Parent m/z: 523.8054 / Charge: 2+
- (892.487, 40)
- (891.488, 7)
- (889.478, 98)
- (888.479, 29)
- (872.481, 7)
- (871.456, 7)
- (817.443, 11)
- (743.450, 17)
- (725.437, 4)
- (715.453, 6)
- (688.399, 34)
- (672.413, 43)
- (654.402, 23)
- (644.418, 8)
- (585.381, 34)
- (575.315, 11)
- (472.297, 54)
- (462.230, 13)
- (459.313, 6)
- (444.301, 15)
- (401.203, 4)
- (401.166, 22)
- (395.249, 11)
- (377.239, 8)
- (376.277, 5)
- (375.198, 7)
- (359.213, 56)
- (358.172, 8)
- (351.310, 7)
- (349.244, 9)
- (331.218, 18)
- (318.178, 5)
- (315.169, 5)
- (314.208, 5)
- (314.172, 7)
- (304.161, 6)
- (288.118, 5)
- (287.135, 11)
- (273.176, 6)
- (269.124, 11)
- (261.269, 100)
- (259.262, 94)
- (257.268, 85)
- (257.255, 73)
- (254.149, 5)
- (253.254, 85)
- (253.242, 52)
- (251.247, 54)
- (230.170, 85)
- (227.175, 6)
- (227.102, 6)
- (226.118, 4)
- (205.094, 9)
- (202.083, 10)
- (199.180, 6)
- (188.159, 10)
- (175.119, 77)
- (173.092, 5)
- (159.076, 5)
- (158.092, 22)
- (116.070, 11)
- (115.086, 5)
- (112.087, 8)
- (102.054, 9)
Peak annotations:
230.17,cleaved tag
175.12,y1
359.21,b1
472.30,b2
672.41,b4
688.40,y6
585.38,b3
654.40,b4-H2O
158.09,y1-NH3
331.22,a1
743.45,b5
444.30,a2
462.23,y4
575.32,y5
287.14,y2-NH3
102.05,imm E
358.17,y3-NH3
112.09,imm R-NH3
644.42,a4
375.20,y3
715.45,a5
304.16,y2
288.12,int SAE
314.21,int ILS
401.20,int LSAE
725.44,b5-H2O
Hits:
1. [TMT6plex]-EILSAER (0.99)
Modifications: a TMT 6/10/11-plex tag on the N-terminus | Molecular formula: C42[13C]4H80N11[15N]O15 | Monoisotopic mass: 1045.5971 Da | Precursor mass error: -0.8 ppm | Intensity explained: 39% | Bonds covered: 6 of 6 | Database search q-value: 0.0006 | Observed mass: 1045.596 Da

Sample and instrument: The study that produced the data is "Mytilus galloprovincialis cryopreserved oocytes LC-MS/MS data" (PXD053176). Material from Mytilus galloprovincialis was analysed. Experimental condition: material: oocytes; multiplexed conditions: seawater control, DMSO 1.5 M, ethylene glycol 1.5 M, each cryoprotectant with flash freezing or monitored slow freezing; fraction: 2. The protease here was trypsin. The experiment used LTQ Orbitrap Elite as its mass spectrometer.